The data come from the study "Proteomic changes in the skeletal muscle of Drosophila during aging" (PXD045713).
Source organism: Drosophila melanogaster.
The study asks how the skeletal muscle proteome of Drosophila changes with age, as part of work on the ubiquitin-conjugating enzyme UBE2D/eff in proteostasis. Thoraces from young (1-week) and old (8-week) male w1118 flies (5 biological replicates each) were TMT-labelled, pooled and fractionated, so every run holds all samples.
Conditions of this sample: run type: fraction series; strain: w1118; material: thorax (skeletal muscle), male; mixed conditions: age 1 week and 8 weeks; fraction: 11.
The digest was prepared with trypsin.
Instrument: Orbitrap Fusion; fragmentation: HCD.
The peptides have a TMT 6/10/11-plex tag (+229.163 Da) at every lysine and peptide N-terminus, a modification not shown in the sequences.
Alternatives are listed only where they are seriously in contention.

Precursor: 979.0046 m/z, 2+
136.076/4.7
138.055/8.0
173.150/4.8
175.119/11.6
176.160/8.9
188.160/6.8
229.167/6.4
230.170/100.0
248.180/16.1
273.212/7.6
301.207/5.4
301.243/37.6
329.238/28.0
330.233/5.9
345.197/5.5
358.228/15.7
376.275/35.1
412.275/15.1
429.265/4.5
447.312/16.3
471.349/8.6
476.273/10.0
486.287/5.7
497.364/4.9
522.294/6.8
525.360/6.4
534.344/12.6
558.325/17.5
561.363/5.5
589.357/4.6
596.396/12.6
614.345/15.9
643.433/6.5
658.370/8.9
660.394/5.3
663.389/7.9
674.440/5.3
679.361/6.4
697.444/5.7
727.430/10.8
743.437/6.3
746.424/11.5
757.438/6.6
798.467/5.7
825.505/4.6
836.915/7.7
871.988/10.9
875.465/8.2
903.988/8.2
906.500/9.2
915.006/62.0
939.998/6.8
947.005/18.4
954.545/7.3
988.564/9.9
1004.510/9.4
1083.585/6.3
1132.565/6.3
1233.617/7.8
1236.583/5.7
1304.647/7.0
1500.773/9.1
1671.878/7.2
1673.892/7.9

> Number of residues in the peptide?
Residues: 13.

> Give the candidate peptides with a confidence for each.
VM(+15.99)IATQEEM(+15.99)ESAK (99%)

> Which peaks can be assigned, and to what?
intact tag	230.170
a1	301.243
b1	329.238
y1	376.275
b2-CH4SO	412.275
y2	447.312
b2	476.273
b3-CH4SO	525.360
y3	534.344
a3	561.363
b3	589.357
b4-CH4SO	596.396
b4	660.394
y4	663.389
b5-CH4SO	697.444
b5-H2O	743.437
y5-CH4SO	746.424
b6-CH4SO	825.505
y6-CH4SO	875.465
parent-CH4SO^2	947.005
b7-CH4SO	954.545
y7-CH4SO	1004.510
b8-CH4SO	1083.585
y8-CH4SO	1132.565
y9-CH4SO	1233.617
y10-CH4SO	1304.647

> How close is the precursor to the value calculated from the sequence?
Since the calculated m/z is 979.0048, the error works out to -0.2 ppm.

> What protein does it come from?
NADH dehydrogenase [ubiquinone] 1 beta subcomplex subunit 7 (ND-B18, Q9VXZ0), residues 36 to 48.

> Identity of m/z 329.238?
The signal at m/z 329.238 corresponds to b1, namely the first residue (V), charge 1+.